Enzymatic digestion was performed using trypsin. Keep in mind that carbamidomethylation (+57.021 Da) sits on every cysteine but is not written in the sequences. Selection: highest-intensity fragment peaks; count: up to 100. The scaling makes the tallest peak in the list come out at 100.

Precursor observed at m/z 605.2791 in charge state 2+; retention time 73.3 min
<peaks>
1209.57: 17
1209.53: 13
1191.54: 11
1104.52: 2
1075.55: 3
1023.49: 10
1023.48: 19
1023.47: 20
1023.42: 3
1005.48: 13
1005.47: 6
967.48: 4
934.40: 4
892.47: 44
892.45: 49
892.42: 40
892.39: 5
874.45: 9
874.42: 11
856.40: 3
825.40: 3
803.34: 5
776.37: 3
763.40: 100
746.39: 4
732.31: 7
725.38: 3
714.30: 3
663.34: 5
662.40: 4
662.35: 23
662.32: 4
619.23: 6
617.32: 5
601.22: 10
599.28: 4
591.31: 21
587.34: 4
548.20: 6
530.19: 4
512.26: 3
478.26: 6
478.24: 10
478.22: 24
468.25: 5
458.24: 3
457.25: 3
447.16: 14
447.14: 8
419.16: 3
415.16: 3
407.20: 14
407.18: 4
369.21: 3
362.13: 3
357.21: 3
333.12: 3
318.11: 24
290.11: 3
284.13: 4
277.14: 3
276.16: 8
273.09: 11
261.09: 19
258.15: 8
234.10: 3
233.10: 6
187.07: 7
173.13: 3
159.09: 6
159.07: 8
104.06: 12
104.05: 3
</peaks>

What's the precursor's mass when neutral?
1208.544 Da, which is the difference m/z − 1.00728 multiplied by 2.

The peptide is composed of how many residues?
Number of residues: 11.

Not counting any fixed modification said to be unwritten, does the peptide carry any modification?
No, none to report.

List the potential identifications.
DAMETALAMEK 0.99

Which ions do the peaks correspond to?
159.07 is a2+, 187.07 is b2+, 233.10 is int ME-CO, 258.15 is y2-H2O+, 261.09 is int ME, 276.16 is y2+, 290.11 is a3+, 318.11 is b3+, 407.20 is y3+, 419.16 is a4+, 447.16 is b4+, 478.22 is y4+, 530.19 is b5-H2O+, 548.20 is b5+, 591.31 is y5+, 601.22 is b6-H2O+, 619.23 is b6+, 662.35 is y6+, 732.31 is b7+, 746.39 is y7-NH3+, 763.40 is y7+, 874.42 is y8-H2O+, 892.45 is y8+, 934.40 is b9+, 1005.47 is y9-H2O+, 1023.48 is y9+

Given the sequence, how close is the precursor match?
That is an error of +1.6 ppm, since the calculated m/z is 605.2781.

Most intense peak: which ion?
Peak at m/z 763.40, assigned y7+: the last 7 residues (TALAMEK), charge 1+.

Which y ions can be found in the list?
y2, y3, y4, y5, y6, y7, y8 and y9.

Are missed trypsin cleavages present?
Count: 0.